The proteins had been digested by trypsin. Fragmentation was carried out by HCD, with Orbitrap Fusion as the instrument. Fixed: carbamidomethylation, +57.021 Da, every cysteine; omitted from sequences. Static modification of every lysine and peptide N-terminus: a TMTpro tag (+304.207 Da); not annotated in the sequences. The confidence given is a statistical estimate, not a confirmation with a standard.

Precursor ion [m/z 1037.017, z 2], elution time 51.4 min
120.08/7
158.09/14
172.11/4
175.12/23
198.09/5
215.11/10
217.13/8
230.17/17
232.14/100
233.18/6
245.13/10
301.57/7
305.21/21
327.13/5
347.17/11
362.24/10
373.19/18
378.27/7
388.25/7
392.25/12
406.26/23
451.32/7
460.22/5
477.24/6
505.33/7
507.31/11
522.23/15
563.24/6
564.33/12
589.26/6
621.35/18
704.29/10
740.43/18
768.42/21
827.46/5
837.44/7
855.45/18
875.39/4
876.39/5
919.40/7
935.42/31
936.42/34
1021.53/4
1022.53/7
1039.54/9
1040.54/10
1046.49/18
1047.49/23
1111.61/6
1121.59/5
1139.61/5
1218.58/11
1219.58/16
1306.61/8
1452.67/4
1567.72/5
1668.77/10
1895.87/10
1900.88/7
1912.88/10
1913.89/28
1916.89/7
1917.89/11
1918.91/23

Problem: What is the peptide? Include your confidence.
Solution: TTGGFSPSVPFQSEDGR
Posterior probability: 0.99

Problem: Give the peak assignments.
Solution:
imm F	120.08
y(1)-NH3+	158.09
y(1)+	175.12
y(2)-NH3+	215.11
int(PF-CO)	217.13
y(2)+	232.14
int(PF)	245.13
whole tag	305.21
y(3)+	347.17
int(PFQ)	373.19
a(1)+	378.27
b(1)+	406.26
int(PFQS)	460.22
b(2)+	507.31
y(5)+	563.24
b(3)+	564.33
int(PFQSE)	589.26
b(4)+	621.35
int(PFQSED)	704.29
a(5)+	740.43
b(5)+	768.42
a(6)+	827.46
b(6)-H2O+	837.44
b(6)+	855.45
y(8)+	935.42
y(8)+ M+1	936.42
b(8)-H2O+	1021.53
b(8)+	1039.54
b(8)+ M+1	1040.54
y(11)+	1218.58
y(11)+ M+1	1219.58
y(13)+	1452.67

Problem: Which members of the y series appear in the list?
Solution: y1, y2, y3, y5, y8, y11 and y13.